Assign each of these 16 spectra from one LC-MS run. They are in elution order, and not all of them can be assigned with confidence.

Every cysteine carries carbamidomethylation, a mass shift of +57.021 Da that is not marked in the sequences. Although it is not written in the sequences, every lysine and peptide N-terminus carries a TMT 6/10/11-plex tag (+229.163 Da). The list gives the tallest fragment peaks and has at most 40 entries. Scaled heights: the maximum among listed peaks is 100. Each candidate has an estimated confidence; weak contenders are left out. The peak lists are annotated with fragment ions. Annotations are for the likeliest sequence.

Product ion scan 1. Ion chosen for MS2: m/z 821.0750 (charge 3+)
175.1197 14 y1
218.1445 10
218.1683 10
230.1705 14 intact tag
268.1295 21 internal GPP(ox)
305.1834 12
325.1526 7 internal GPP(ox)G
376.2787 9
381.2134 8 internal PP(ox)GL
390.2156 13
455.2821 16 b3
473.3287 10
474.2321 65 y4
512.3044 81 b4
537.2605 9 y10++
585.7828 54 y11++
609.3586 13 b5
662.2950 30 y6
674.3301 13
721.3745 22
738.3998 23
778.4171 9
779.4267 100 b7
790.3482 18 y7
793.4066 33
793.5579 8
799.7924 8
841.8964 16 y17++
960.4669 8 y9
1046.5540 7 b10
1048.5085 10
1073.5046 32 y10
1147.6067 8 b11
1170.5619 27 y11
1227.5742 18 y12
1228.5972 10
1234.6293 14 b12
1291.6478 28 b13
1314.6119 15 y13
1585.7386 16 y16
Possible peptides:
- GPAGPP(ox)GPP(ox)GTSGPP(ox)GLQGMP(ox)GER [fair]
Neutral mass: 2460.203 Da

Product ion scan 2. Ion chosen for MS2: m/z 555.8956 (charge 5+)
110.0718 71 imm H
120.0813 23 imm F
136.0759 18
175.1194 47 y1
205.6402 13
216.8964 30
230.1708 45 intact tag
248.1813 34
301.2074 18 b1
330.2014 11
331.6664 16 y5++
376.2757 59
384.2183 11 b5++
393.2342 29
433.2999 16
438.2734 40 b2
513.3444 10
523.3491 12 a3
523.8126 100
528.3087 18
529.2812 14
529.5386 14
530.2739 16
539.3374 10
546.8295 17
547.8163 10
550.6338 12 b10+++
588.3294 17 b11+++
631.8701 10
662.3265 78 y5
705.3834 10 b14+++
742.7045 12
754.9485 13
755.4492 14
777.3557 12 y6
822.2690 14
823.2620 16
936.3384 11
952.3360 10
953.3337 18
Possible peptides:
- AHLSELHCDKLHVDPENFR [good]
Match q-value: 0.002; Neutral mass: 2774.442 Da

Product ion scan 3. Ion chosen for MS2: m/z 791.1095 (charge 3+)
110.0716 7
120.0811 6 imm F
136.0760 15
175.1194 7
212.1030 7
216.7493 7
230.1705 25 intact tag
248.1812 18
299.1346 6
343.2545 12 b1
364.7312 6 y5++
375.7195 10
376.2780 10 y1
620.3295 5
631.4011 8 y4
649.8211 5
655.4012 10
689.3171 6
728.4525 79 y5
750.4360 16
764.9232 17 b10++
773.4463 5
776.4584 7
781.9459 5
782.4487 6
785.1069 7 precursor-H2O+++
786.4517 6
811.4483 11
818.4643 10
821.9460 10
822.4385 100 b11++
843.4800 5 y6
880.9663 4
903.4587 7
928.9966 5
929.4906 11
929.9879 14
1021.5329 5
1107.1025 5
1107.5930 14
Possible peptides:
- LKGEATVSFDDPPSAK + a sodium ion in place of a proton (+21.982 Da) (site open) [tentative]
Neutral mass: 2370.307 Da

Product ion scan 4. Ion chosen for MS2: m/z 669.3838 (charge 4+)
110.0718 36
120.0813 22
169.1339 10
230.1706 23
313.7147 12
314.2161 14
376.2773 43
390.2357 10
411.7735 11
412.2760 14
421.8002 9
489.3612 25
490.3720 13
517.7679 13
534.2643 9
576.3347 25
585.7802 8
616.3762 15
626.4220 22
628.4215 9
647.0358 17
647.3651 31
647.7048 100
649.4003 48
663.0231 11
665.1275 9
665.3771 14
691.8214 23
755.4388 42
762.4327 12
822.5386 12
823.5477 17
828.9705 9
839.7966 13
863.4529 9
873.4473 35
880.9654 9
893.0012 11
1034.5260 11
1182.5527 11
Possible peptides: unidentified
Neutral mass: 2673.506 Da

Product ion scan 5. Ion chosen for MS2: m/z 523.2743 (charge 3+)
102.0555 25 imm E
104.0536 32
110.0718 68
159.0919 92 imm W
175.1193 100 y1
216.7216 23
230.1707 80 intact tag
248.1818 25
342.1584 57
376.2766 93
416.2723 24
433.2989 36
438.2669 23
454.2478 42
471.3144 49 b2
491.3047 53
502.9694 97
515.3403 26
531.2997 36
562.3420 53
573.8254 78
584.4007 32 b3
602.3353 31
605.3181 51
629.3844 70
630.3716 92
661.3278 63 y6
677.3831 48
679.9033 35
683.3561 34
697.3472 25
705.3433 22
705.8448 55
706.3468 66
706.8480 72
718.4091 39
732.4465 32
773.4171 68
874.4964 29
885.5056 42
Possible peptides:
- LQIWDTAGQER and a sodium ion in place of a proton (+21.982 Da), position not fixed by the fragments [speculative]
- LQLWDTAGQER + a sodium ion in place of a proton (+21.982 Da) (site open) [speculative]
- IQIWDTAGQER with a sodium ion in place of a proton (+21.982 Da) (unlocalised) [speculative]
- IQLWDTAGQER with a sodium ion in place of a proton (+21.982 Da) (unlocalised) [speculative]
These differ only by I and L, which have the same mass.
Neutral mass: 1566.801 Da

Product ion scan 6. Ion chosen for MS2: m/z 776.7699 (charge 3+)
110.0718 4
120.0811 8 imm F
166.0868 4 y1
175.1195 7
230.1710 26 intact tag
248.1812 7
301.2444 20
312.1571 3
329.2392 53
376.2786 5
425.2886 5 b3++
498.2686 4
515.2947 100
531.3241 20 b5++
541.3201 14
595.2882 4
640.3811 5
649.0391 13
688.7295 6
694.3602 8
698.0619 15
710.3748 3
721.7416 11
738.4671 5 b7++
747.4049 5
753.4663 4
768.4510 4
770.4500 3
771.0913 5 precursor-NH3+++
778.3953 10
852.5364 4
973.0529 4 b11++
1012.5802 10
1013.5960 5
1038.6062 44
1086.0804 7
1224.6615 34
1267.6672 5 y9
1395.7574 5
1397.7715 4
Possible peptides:
- YKVPDGKPENEFAF [fair]
Neutral mass: 2327.288 Da

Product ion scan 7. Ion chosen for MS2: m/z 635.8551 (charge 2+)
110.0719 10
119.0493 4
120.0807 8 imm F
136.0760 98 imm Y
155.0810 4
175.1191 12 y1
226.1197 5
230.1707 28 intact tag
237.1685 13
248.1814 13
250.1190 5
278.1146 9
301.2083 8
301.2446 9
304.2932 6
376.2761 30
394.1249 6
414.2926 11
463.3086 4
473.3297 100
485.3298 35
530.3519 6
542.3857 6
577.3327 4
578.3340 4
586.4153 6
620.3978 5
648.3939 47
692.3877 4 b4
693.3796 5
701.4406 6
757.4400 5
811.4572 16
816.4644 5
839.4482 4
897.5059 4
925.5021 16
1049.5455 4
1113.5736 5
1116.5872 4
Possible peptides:
- DFISYLQR [speculative]
- LAFSYTPSR [speculative]
More than one peptide fits the precursor and some of the fragments.
Neutral mass: 1269.696 Da

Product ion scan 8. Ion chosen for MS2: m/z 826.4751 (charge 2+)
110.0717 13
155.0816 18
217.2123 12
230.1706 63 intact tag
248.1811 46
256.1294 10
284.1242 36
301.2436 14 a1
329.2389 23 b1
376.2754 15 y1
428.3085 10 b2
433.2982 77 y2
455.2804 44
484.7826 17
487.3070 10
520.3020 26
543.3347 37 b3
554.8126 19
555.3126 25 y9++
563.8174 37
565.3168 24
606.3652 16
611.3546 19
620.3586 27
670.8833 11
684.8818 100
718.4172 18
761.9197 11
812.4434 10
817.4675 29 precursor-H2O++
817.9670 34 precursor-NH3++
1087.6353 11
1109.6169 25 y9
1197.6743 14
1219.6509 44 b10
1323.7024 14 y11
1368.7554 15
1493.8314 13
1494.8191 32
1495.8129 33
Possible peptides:
- VVDALGNAIDGK, carrying a sodium ion in place of a proton (+21.982 Da) at an undetermined site [tentative]
Neutral mass: 1650.936 Da

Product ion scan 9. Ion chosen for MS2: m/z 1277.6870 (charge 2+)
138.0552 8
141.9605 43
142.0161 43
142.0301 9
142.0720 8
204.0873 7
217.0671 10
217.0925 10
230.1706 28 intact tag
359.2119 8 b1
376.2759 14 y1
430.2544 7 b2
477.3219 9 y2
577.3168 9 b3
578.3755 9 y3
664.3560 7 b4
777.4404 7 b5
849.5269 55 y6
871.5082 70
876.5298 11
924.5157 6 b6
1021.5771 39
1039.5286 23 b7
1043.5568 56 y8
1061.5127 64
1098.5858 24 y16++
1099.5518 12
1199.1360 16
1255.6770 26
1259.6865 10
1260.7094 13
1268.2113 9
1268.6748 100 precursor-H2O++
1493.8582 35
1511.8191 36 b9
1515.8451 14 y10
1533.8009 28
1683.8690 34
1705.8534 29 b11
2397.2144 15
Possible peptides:
- EAFSLFDKDGDGTITTK + a sodium ion in place of a proton (+21.982 Da) (site open) [good]
Neutral mass: 2553.359 Da

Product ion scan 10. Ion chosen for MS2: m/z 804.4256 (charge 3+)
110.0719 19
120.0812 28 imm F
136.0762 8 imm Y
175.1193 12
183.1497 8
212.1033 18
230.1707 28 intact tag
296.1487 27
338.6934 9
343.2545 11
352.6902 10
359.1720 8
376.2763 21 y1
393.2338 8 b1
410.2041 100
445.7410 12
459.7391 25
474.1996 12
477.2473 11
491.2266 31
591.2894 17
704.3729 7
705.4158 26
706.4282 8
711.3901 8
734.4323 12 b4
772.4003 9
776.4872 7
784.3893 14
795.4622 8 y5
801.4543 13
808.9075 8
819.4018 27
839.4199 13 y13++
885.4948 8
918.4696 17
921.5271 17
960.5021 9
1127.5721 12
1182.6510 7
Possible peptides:
- YVLEPEISFTADNSFAK with a sodium ion in place of a proton (+21.982 Da) (unlocalised) [tentative]
Neutral mass: 2410.255 Da

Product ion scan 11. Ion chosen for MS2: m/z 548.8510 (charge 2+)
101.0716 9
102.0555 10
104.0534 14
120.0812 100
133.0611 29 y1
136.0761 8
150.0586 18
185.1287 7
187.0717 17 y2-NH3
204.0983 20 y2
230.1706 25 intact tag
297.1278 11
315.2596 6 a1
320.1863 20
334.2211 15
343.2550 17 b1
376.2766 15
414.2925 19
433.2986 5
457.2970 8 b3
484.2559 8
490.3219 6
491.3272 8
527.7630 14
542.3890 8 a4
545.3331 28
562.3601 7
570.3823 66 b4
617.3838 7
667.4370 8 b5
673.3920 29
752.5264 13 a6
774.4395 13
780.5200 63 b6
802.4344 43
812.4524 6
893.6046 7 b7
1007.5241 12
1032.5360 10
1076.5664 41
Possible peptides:
- LGGLPIIAN [firm]
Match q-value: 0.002; Source protein: Armadillo repeat containing, X-linked 2 (Armcx2, A0A8I5ZLU9); Protein's organism: Rattus norvegicus; Neutral mass: 1095.687 Da

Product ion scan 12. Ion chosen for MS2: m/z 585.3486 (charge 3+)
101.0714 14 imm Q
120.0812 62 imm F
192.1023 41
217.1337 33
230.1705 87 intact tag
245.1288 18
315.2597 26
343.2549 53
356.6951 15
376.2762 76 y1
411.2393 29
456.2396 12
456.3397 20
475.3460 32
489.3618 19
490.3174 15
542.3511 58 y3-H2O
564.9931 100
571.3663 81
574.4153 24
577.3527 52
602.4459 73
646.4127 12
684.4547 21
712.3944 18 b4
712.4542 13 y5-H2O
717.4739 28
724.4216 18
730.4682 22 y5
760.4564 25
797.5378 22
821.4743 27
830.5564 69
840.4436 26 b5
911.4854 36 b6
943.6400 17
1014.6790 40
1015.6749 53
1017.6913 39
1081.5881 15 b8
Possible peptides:
- TSFFQALGITT(-h2o)K [tentative]
- TSFFQALGIT(-h2o)TK [speculative]
These differ only in where the modification sits.
Source protein: Large ribosomal subunit protein uL10 (Rplp0, P19945); Protein's organism: Rattus norvegicus; Neutral mass: 1753.024 Da

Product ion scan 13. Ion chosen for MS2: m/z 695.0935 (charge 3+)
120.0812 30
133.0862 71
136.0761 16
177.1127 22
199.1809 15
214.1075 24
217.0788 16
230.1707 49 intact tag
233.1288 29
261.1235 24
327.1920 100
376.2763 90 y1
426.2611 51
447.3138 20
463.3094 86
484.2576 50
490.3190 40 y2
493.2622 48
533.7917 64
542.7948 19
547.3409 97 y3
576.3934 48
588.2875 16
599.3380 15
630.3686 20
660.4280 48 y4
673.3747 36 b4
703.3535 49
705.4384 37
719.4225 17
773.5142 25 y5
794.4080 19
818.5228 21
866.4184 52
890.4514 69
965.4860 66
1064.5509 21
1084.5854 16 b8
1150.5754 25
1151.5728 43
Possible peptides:
- NLTN(deam)PNTVIILIGNK [tentative]
- N(deam)LTNPNTVIILIGNK [speculative]
These differ only in where the modification sits.
Source protein: Ras-related protein Rab-14 (Rab14, P61107); Protein's organism: Rattus norvegicus; Neutral mass: 2082.259 Da

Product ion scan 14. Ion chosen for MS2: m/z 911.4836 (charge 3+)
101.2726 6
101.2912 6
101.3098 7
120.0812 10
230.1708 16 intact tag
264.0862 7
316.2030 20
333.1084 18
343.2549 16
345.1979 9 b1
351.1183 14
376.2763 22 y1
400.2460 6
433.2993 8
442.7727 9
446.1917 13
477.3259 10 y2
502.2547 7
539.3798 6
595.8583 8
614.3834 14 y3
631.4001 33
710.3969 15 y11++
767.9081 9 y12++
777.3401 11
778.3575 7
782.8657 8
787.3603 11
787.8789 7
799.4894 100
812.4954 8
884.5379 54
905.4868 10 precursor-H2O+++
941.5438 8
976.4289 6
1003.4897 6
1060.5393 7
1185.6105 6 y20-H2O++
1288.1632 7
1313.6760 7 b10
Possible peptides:
- DGPLNMILDDGGDLTNLIHTK with a sodium ion in place of a proton (+21.982 Da) (unlocalised) [tentative]
Neutral mass: 2731.429 Da

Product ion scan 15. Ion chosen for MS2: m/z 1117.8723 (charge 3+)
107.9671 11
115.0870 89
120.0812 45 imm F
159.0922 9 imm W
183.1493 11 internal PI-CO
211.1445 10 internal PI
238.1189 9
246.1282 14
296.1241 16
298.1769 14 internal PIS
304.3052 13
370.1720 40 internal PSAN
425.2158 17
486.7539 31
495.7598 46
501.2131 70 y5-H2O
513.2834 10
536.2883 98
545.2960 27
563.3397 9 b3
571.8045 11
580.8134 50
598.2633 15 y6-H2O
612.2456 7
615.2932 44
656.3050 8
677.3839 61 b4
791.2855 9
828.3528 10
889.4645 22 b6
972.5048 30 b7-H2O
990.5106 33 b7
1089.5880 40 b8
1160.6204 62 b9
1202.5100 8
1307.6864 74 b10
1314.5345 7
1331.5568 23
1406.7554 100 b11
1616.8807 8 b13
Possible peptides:
- IGYNPDTVAFVPISGWNGDNM(ox)LEPSANMP [tentative]
- IGYNPDTVAFVPISGW(ox)NGDNMLEPSANMP [speculative]
- IGYNPDTVAFVPISGWNGDNMLEPSANM(ox)P [speculative]
- IGYNPDTVAFVP(ox)ISGWNGDNMLEPSANMP [speculative]
These differ only in where the modification sits.
Neutral mass: 3350.595 Da

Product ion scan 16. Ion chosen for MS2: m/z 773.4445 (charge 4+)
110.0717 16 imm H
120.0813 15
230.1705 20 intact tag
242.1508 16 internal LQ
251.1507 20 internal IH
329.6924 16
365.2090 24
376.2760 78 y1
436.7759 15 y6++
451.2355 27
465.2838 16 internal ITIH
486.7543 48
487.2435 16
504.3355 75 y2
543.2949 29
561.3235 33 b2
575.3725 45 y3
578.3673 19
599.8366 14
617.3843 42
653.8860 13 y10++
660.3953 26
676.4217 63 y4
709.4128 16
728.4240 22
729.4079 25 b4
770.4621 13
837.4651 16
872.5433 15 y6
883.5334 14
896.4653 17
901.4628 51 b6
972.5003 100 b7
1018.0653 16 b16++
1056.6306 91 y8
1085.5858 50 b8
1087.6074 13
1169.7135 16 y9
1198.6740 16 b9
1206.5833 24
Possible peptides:
- W(diox)LPAGDALLQMITIHLPSPVTAQK [good]
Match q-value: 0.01; Source protein: Elongation factor 2 (Eef2, P05197); Protein's organism: Rattus norvegicus; Neutral mass: 3089.749 Da

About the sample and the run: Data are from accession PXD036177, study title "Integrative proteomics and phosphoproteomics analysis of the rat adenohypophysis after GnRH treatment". Derived from Rattus norvegicus. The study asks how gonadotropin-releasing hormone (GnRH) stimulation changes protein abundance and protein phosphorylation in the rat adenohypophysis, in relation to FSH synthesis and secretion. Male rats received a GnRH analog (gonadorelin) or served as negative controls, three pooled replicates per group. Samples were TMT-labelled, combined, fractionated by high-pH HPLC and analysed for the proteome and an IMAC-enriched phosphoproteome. Proteins were cut into peptides with trypsin. The instrument in this experiment was Q Exactive HF; ions were fragmented by HCD.